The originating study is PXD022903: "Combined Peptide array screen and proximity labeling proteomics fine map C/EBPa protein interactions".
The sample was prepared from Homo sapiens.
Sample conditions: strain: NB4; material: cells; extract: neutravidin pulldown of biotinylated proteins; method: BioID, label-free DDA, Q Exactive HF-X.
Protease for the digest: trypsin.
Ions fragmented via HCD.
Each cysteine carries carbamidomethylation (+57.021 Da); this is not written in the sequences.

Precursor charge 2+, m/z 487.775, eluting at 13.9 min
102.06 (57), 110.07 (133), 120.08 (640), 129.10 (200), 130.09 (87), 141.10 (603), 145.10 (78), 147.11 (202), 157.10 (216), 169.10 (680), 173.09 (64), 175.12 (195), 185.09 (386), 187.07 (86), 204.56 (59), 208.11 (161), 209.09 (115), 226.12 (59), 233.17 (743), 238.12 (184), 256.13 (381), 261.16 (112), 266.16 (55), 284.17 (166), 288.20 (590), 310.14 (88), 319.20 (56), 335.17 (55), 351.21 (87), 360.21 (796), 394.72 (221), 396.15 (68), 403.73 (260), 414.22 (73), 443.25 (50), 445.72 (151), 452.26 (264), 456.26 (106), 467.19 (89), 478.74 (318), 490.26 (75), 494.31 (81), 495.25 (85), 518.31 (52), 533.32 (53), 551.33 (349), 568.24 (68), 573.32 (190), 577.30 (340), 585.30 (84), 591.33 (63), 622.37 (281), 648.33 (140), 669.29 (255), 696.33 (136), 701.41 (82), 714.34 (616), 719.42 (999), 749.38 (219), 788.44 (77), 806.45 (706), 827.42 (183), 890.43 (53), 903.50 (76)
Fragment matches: 147.11 -> y1 +K | 284.17 -> y2 +H | 494.31 -> y4 +PL | 551.33 -> y5 +G | 622.37 -> y6 +A | 719.42 -> y7 +P | 360.21 -> y7++ | 806.45 -> y8 +S | 403.73 -> y8++ | 903.50 -> y9 +P | 452.26 -> y9++ | 169.10 -> b2 +AP | 256.13 -> b3 +S | 129.10 -> y1-H2O | 130.09 -> y1-NH3 | 266.16 -> y2-H2O | 788.44 -> y8-H2O | 394.72 -> y8-H2O++ | 443.25 -> y9-H2O++ | 238.12 -> b3-H2O | 335.17 -> b4-H2O | 141.10 -> a2 | 157.10 -> internal PS-CO | 185.09 -> internal PS | 226.12 -> internal PAG | 573.32 -> internal PAGPLH | 110.07 -> immonium H
Best candidate: APSPAGPLHK
Probability: 99%
Modified residues: none; Backbone bonds with an ion: 8 of 9; Precursor neutral mass: 973.535 Da